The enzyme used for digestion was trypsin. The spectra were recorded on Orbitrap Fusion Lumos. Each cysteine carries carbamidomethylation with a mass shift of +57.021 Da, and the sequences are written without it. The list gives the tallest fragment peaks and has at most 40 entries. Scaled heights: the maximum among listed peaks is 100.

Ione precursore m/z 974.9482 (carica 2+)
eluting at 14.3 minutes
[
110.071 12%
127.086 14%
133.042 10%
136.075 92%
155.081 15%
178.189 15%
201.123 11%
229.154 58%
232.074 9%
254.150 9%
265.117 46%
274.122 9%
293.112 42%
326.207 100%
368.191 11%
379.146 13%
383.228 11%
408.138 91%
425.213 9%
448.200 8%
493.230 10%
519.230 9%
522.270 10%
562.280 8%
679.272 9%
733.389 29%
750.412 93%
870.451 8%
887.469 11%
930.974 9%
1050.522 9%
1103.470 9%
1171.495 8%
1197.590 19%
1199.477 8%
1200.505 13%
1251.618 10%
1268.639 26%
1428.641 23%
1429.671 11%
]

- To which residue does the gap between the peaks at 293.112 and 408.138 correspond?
  Taking the difference yields 115.026, in agreement with aspartate (D), residue mass 115.027.

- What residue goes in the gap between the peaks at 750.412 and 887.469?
  They sit 137.057 apart, and that matches histidine (H) (residue mass 137.059).

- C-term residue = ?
  The residue is leucine or isoleucine (L/I).

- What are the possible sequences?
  {"YEDLCAFYHPGVNGPPL": "high"}

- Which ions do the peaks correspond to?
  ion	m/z
immonium H	110.071
PG-CO internal	127.086
immonium C(cam)	133.042
immonium Y	136.075
PG internal	155.081
y2	229.154
CA internal	232.074
PGV internal	254.150
a2	265.117
LC internal	274.122
b2	293.112
y3	326.207
PGVN internal	368.191
y4	383.228
b3	408.138
PGVNG internal	425.213
AFYH internal	519.230
y8-NH3	733.389
y8	750.412
y9-NH3	870.451
y9	887.469
b9	1199.477
y12-NH3	1251.618
y12	1268.639

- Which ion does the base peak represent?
  The peak at m/z 326.207 belongs to y3, i.e. the last 3 residues (PPL), charge 1+.

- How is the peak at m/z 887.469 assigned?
  At m/z 887.469: y9, corresponding to the last 9 residues (HPGVNGPPL), charge 1+.

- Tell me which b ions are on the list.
  b2, b3 and b9.